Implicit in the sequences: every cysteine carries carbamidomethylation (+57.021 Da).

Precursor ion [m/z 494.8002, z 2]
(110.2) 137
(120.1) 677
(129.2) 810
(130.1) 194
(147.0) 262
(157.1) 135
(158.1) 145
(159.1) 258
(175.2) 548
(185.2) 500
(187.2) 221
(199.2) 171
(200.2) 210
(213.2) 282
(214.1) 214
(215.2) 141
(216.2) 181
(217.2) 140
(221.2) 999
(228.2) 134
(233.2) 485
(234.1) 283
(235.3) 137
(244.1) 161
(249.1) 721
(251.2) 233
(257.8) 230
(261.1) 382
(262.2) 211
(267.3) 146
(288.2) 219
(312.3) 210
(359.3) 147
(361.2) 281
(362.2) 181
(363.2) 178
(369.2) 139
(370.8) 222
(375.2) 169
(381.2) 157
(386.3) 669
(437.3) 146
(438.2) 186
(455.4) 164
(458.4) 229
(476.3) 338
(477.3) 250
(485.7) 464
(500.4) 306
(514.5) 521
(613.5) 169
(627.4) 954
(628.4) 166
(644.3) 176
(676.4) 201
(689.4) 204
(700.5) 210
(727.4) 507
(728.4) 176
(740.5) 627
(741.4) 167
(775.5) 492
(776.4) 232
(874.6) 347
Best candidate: TFILKPNR (confidence 0.99)
Mods: none; Precursor error: -0.7 ppm; Backbone bonds with an ion: 6 of 7; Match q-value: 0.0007; Source protein: Membrane protein insertase YidC (yidC, P57131); Residues the ladder does not order: T1-F2
Marked peaks:
  175.2 y1
  386.3 y3
  514.5 y4
  257.8 y4++
  627.4 y5
  740.5 y6
  370.8 y6++
  249.1 b2
  700.5 b6
  157.1 y1-H2O
  369.2 y3-NH3
  221.2 a2
  485.7 precursor-H2O++
  120.1 immonium F
  628.4 y5 isotope
  741.4 y6 isotope

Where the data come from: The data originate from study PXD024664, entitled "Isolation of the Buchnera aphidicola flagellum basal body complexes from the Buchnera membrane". Species: Buchnera aphidicola str. APS (Acyrthosiphon pisum). Tests a procedure to isolate flagellum basal body complexes from the membrane of the aphid endosymbiont Buchnera aphidicola. Samples were taken at five successive purification steps (lysate, pH 10, first spin, third spin, final pellet) and analysed by proteomics to follow the enrichment of flagellum-related proteins. The enzyme used for digestion was trypsin. Instrument | Orbitrap Fusion. Fragment tolerance: 0.5 m/z.